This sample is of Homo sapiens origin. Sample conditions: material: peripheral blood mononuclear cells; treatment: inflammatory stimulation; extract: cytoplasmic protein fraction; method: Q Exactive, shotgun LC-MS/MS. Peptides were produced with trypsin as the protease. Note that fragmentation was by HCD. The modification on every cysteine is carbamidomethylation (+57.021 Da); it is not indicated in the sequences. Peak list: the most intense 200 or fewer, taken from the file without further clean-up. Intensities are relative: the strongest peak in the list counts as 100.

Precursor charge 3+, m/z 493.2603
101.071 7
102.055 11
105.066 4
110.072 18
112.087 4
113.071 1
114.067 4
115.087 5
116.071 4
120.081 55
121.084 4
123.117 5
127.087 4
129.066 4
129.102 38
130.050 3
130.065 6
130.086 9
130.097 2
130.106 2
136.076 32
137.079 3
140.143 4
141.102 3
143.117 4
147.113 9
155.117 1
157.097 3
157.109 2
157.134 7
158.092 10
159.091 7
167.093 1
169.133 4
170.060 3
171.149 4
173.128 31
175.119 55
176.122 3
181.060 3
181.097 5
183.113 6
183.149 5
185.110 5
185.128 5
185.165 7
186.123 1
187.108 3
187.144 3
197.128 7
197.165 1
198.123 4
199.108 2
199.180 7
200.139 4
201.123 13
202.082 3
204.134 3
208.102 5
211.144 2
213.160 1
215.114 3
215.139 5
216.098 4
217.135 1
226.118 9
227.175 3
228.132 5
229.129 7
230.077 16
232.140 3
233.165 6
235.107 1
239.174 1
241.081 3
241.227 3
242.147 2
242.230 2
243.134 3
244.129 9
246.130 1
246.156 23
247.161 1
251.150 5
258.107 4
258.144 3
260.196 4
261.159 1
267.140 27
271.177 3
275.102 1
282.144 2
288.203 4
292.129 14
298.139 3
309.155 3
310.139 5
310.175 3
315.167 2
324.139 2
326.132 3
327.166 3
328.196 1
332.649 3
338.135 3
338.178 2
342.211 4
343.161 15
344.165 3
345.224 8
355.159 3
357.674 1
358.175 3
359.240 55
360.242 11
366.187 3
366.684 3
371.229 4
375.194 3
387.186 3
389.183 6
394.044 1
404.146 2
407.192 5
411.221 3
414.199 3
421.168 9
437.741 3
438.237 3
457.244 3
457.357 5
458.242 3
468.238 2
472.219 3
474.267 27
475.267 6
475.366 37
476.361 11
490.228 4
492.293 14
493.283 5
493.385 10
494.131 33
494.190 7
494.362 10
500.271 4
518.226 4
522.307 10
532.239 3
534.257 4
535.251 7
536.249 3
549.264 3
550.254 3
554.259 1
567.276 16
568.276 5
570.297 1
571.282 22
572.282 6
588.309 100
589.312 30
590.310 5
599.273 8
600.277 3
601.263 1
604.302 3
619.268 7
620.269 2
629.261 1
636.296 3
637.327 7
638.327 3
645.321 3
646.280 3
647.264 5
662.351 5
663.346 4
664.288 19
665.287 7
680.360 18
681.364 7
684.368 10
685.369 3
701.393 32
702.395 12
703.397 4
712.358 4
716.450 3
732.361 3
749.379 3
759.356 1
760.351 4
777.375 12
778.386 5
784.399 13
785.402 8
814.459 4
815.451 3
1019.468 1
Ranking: {"N(deam)KYQELINDIAR": "98%"}
Modifications: deamidation on N1 | Formula: C64H104N18O22 | Precursor error: +1.2 ppm | Intensity explained: 47% | Bond coverage: 10 of 11 | Protein: Ras GTPase-activating-like protein IQGAP1 (IQGAP1, P46940) | Taxon: Homo sapiens | Observed mass: 1476.759 Da
Peak assignments:
- y(1) +R, 175.119
- y(2) +A, 246.156
- y(3) +I, 359.240
- y(4) +D, 474.267
- y(5) +N, 588.309
- y(6) +I, 701.393
- b(2) +N(deam)K, 244.129
- b(3) +Y, 407.192
- b(4) +Q, 535.251
- b(5) +E, 664.288
- b(5) 2+, 332.649
- b(6) +L, 777.375
- y(1)-H2O, 157.109
- y(1)-NH3, 158.092
- y(2)-NH3, 229.129
- y(3)-NH3, 342.211
- y(4)-NH3, 457.244
- y(5)-H2O, 570.297
- y(5)-NH3, 571.282
- y(6)-NH3, 684.368
- b(2)-H2O, 226.118
- b(3)-H2O, 389.183
- b(4)-NH3, 518.226
- b(5)-H2O, 646.280
- b(5)-NH3, 647.264
- b(5)-NH3 2+, 324.139
- b(6)-NH3, 760.351
- a(5), 636.296
- a(6), 749.379
- internal-IA-CO, 157.134
- internal-IA, 185.128
- internal-LI-CO, 199.180
- internal-IN-CO, 200.139
- internal-ND-CO, 202.082
- internal-EL-CO, 215.139
- internal-LI, 227.175
- internal-IN, 228.132
- internal-ND, 230.077
- internal-EL, 243.134
- internal-QE, 258.107
- internal-YQ, 292.129
- internal-IND, 343.161
- internal-NDIA, 414.199
- internal-YQE, 421.168
- internal-YQEL, 534.257
- internal-KYQE, 549.264
- Imm-Q, 101.071
- Imm-E, 102.055
- Imm-R-NH3, 112.087
- Imm-Y, 136.076
- Imm-Y isotope, 137.079
- y(1) isotope, 176.122
- y(2) isotope, 247.161
- internal-IND isotope, 344.165
- y(3) isotope, 360.242
- y(4) isotope, 475.267
- y(5)-NH3 isotope, 572.282
- y(5) isotope, 589.312
- y(5) 2nd isotope, 590.310
- b(5) isotope, 665.287
- y(6)-NH3 isotope, 685.369
- y(6) isotope, 702.395
- y(6) 2nd isotope, 703.397